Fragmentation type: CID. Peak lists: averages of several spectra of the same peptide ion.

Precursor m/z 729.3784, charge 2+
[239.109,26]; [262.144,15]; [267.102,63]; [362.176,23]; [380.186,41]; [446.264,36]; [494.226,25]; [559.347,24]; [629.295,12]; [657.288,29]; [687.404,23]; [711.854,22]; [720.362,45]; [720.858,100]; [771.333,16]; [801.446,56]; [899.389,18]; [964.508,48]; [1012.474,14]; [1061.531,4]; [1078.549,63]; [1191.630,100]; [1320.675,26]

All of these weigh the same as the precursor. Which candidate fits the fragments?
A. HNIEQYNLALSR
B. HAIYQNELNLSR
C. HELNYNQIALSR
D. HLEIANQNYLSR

Option: C; peptide: HELNYNQIALSR.

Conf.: 0.99
Peak identities:
* 1191.630 = y10
* 720.858 = p-NH3++
* 267.102 = b2
* 1078.549 = y9
* 801.446 = y7
* 964.508 = y8
* 720.362 = p-H2O++
* 380.186 = b3
* 446.264 = y4
* 657.288 = b5
* 1320.675 = y11
* 239.109 = a2
* 494.226 = b4
* 559.347 = y5
* 687.404 = y6
* 362.176 = b3-H2O
* 899.389 = b7
* 771.333 = b6
* 262.144 = y2
* 1012.474 = b8
* 629.295 = a5
* 1061.531 = y9-NH3